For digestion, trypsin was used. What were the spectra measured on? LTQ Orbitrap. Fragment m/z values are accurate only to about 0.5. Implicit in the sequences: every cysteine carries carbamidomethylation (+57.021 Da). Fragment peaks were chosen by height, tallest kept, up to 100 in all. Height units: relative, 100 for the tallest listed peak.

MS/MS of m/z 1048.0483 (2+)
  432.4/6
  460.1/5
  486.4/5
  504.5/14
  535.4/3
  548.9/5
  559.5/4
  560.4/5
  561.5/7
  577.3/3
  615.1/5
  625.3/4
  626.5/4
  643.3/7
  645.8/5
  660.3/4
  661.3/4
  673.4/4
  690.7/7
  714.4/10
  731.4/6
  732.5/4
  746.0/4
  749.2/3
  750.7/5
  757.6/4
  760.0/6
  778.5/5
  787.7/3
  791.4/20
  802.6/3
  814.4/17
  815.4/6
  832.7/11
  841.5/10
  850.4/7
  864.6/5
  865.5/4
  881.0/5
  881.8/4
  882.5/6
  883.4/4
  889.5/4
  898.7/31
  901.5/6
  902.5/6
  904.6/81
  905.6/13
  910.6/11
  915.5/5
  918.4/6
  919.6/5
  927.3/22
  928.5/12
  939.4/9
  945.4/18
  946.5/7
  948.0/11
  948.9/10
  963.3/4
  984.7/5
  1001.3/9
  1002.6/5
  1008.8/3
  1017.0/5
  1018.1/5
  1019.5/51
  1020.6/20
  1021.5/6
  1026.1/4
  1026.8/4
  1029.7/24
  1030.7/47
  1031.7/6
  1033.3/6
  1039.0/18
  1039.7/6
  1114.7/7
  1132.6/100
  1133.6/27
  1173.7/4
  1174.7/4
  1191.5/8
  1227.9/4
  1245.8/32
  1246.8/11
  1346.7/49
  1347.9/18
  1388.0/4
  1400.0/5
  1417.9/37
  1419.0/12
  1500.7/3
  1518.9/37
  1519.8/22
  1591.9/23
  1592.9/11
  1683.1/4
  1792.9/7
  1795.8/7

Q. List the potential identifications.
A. SLVNYTATILDLTEEEKR (99%)

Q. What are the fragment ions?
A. 432.4 y3 | 791.4 y6 | 904.6 y7 | 1019.5 y8 | 1132.6 y9 | 1245.8 y10 | 1346.7 y11 | 1417.9 y12 | 1518.9 y13 | 760.0 y13(2+) | 841.5 y14(2+) | 898.7 y15(2+) | 948.0 y16(2+) | 577.3 b5 | 850.4 b8 | 1792.9 b16 | 673.4 y5-17 | 1002.6 y8-17 | 1114.7 y9-18 | 560.4 b5-17 | 660.3 b6-18 | 731.4 b7-18 | 1173.7 b11-18 | 1039.0 prec-18(2+) | 905.6 y7 iso1 | 1020.6 y8 iso1 | 1133.6 y9 iso1 | 1246.8 y10 iso1 | 1347.9 y11 iso1 | 1419.0 y12 iso1 | 1519.8 y13 iso1

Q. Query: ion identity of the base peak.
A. m/z 1132.6 is y9: the last 9 residues (LDLTEEEKR), charge 1+.

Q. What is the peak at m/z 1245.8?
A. The ion at m/z 1245.8 is y10, corresponding to the last 10 residues (ILDLTEEEKR), charge 1+.

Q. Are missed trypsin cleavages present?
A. Missed sites: 1, after K17.